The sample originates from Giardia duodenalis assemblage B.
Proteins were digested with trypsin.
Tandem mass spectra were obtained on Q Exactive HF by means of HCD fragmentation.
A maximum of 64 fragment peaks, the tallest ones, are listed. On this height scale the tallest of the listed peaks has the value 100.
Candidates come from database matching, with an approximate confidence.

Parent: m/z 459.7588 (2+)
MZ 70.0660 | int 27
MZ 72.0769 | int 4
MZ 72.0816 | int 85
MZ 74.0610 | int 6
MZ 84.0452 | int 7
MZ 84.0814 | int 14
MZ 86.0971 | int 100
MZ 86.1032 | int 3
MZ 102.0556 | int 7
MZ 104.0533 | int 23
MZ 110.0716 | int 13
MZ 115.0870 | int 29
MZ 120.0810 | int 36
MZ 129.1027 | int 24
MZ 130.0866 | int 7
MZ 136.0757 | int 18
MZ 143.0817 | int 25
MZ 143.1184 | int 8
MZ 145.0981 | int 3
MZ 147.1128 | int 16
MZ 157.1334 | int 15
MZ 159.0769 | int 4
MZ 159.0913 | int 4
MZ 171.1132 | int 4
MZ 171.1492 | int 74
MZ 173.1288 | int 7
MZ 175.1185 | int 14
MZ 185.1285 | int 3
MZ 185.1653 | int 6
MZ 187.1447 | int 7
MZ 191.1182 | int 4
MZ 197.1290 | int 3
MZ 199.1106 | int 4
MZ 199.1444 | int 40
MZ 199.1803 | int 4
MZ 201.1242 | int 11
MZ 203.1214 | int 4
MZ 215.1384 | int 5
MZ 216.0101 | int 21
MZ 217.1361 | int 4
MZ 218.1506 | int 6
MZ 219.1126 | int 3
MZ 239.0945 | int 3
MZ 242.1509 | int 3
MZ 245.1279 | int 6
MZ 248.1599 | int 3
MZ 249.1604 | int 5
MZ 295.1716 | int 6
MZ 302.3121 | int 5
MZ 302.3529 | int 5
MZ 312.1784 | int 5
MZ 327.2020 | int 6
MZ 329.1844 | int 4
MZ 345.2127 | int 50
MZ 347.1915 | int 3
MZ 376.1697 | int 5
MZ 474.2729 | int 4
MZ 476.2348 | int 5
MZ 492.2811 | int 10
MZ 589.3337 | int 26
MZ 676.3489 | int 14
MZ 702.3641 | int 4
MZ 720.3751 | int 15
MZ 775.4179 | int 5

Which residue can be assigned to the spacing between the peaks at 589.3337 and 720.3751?
The distance between the peaks is 131.0414, which fits the residue mass of methionine (M), 131.0405.

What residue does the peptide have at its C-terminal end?
K = lysine.

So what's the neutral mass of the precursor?
Subtract 1.00728 from the m/z and multiply the result by 2: 917.503 Da.

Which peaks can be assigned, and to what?
Imm-V	72.0816
a2	171.1492
y3	345.2127
b2	199.1444
Imm-F	120.0810
Imm-P	70.0660
y5	589.3337
y1-H2O	129.1027
Imm-M	104.0533
y1	147.1128
y6	720.3751
Imm-K-NH3	84.0814
y4	492.2811
y1-NH3	130.0866
Imm-T	74.0610
internal PF	245.1279
y5^2+	295.1716
y3-H2O	327.2020
internal MPF	376.1697
y6-H2O	702.3641
y4-H2O	474.2729
y2	248.1599

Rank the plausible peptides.
VVMPFPTK
Confidence in the match: confident, 99%

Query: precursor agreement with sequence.
The calculated m/z equals 459.7595; accordingly, the error equals -1.5 ppm.